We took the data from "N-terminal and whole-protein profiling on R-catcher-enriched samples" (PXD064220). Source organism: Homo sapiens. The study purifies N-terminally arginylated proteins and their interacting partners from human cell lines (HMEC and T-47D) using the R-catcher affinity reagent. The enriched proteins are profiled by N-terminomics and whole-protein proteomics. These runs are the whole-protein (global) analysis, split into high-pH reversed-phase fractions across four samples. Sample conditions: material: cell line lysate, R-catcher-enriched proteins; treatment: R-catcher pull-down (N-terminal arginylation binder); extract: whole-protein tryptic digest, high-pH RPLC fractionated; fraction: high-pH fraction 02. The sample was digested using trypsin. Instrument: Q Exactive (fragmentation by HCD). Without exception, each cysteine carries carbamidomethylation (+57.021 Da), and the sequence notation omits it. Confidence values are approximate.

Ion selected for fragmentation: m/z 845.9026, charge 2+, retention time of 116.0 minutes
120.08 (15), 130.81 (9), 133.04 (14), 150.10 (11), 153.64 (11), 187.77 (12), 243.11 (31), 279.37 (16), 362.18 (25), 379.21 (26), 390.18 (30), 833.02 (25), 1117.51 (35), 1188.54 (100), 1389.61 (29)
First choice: not identified